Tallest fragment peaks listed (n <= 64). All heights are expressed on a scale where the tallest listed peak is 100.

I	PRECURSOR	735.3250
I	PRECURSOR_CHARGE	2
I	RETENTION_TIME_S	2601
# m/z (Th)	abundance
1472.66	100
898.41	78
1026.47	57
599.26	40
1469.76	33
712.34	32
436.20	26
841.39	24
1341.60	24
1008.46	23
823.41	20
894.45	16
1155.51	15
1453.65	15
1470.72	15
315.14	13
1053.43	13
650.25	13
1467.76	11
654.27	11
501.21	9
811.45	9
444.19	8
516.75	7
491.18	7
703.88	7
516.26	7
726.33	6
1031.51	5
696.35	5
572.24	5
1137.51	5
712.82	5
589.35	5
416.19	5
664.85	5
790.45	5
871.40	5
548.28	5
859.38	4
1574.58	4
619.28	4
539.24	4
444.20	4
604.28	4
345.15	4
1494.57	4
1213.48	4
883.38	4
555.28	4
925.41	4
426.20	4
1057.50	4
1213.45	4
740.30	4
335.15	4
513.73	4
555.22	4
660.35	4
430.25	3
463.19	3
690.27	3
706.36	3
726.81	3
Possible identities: {"AGWEQGELYTC[+57.0215]R": "99%"}
Modifications: carbamidomethylation on C11
Chemical formula: C63H92N18O21S
Theoretical neutral mass: 1468.6405 Da
Share of listed intensity explained: 50%
Cleavages seen: 9 of 11
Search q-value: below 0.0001
Precursor neutral mass: 1468.635 Da
Fragment annotation:
  898.41 y7
  1026.47 y8
  599.26 y4
  712.34 y5
  436.20 y3
  841.39 y6
  1341.60 y10
  1008.46 y8-18
  1155.51 y9
  315.14 b3
  501.21 internal GWEQ
  444.19 b4
  726.33 p-18^2
  572.24 b5
  1137.51 y9-18
  416.19 a4
  871.40 b8
  740.30 b7-18
  335.15 y2
  513.73 y8^2
  555.22 b5-17
  726.81 p-17^2

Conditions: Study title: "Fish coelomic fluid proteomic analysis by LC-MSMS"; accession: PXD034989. Whole fluids stacked on NuPAGE gel and in-gel trypsin digested; HPLC fractions digested in solution. nanoLC on Aurora C18 column with 120 min (fluids) or 40 min (fractions) gradient, timsTOF Pro PASEF DDA. Enzyme: trypsin. MS/MS acquired on timsTOF Pro.